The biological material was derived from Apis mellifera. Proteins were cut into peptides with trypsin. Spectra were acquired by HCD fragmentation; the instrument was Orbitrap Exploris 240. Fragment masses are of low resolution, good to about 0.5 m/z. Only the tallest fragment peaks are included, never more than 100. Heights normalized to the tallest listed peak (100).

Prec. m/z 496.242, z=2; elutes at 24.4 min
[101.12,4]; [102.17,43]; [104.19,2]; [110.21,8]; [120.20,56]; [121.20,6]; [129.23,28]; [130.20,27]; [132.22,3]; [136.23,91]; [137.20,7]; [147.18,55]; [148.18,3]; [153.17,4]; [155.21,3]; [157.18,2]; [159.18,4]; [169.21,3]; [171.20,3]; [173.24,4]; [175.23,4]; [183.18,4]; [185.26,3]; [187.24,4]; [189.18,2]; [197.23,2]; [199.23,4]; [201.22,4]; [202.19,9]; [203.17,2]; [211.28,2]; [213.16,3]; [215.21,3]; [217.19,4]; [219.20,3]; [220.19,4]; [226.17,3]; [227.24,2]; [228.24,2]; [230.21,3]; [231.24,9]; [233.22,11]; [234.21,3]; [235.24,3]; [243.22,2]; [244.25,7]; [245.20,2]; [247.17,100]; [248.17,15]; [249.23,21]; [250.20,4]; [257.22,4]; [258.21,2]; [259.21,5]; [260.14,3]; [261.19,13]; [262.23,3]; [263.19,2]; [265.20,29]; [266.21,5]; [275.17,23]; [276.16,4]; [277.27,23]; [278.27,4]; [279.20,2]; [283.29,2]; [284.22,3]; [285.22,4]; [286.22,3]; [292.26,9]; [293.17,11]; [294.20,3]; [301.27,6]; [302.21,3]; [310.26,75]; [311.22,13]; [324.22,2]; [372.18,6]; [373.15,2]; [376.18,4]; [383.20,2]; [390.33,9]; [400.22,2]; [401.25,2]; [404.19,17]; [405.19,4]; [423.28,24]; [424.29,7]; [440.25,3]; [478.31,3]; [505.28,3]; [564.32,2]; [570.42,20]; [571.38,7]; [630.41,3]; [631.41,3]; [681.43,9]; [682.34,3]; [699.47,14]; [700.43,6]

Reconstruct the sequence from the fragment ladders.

Charge 2+ and m/z 496.242 put the neutral mass of the precursor at 990.469 Da.

y fragments, read from the C-terminus, starting with one water and one proton (19.018):
y1 147.18: +128.16 = K/Q
y2 310.26: +163.08 = Y
y3 423.28: +113.02 = L/I
y4 570.42: +147.14 = F
y5 699.47: +129.05 = E
Difference between MH+ and the last y ion: 292.01 = a gap that may be E + Y (this step gives no order)

Sequence with mass gaps: [gap 292.01]EFLY(K/Q). Mass does not tell L from I, so L stands for either.

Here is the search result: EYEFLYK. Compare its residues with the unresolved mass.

292.01 = EY (calculated 292.106)
Calculated mass 990.470 Da; observed 990.469 Da.

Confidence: 95%
Ions assigned:
- a1, 102.17
- imm(F), 120.20
- y1-H2O, 129.23
- imm(Y), 136.23
- y1, 147.18
- a2, 265.20
- b2-H2O, 275.17
- y2-H2O, 292.26
- b2, 293.17
- y2, 310.26
- b3-H2O, 404.19
- b3-H2O M+1, 405.19
- y3, 423.28
- y3 M+1, 424.29
- y4, 570.42
- y4 M+1, 571.38
- y5-H2O, 681.43
- y5, 699.47
- y5 M+1, 700.43